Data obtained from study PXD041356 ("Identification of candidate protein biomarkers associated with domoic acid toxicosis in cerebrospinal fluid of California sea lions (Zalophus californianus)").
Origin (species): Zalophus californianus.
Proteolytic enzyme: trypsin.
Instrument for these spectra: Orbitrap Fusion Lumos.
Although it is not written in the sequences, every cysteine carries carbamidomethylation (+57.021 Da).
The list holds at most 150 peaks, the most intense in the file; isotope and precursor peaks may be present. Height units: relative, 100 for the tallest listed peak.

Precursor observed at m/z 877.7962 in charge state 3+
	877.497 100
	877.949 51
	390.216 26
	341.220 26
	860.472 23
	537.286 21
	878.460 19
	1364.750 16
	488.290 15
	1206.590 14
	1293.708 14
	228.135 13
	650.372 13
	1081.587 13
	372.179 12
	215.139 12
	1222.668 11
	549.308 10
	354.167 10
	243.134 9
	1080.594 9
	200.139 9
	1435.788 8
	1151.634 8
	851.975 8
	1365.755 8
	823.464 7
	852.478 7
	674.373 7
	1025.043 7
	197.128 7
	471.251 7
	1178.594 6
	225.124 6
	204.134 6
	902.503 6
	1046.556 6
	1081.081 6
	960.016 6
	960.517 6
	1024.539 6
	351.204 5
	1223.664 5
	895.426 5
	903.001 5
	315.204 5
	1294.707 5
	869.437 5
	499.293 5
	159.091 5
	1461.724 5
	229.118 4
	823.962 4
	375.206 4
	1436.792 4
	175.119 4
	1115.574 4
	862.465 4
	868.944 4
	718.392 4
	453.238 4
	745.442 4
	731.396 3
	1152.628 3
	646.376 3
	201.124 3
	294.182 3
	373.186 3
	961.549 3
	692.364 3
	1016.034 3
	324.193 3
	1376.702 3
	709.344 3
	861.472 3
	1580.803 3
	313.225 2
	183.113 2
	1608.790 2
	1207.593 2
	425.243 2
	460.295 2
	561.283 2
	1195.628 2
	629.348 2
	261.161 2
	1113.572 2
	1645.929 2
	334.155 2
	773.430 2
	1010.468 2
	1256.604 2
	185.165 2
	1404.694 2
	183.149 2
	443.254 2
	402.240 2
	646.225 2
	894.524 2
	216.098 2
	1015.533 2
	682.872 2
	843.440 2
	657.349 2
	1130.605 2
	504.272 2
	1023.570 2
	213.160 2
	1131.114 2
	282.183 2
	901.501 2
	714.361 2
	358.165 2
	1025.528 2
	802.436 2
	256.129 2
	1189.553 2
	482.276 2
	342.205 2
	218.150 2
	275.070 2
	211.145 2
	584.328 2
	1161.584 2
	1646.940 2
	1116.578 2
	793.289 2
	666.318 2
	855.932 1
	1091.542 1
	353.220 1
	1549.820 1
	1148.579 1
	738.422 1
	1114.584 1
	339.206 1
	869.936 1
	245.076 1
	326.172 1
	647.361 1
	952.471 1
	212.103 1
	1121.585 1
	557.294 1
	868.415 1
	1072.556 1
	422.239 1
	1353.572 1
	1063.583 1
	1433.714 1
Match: EIEVLEDTGPLAAAAAGERPAAPSPAK
Reliability: 99%
Alternatives: none in contention
Mods: none
Theoretical neutral mass: 2630.3552 Da
Backbone bonds with an ion: 21 of 26
Order not shown by the fragments: E1-I2, P10-L11, P20-A22, A26-K27
Explained peaks: y15 1364.75, y14 1293.71, y23^2+ isotope 1081.59, b3 372.18, a2 215.14, y13 1222.67, b3-H2O 354.17, b2 243.13, y11 1080.59, y16 1435.79, y12 1151.63, y19^2+ 851.98, y15 isotope 1365.76, y18^2+ 823.46, y19^2+ isotope 852.48, y15-NH3^2+ 674.37, y22^2+ isotope 1025.04, b4 471.25, b11-H2O 1178.59, b2-H2O 225.12, y20^2+ 902.50, y23^2+ 1081.08, y21^2+ 960.02, y21^2+ isotope 960.52, y22^2+ 1024.54, y13 isotope 1223.66, y20^2+ isotope 903.00, y3 315.20, y14 isotope 1294.71, y5 499.29, y18^2+ isotope 823.96, y16 isotope 1436.79, b23^2+ 1115.57, y16^2+ 718.39, b4-H2O 453.24, y12 isotope 1152.63, y2-NH3 201.12, b3 isotope 373.19, y22-NH3^2+ 1016.03, IEV-H2O internal 324.19, y18 1645.93, a4 443.25, y4 402.24, y9 894.52, y22-H2O^2+ 1015.53, y15^2+ 682.87, y24^2+ 1130.61, y10 1023.57, y24^2+ isotope 1131.11, PLA internal 282.18, LED internal 358.17, y5-NH3 482.28, IEV internal 342.21, y2 218.15, b5 584.33, y18 isotope 1646.94, PLAA internal 353.22, y8 738.42, GPLA internal 339.21, y14^2+ 647.36, y23-NH3^2+ 1072.56, y11-NH3 1063.58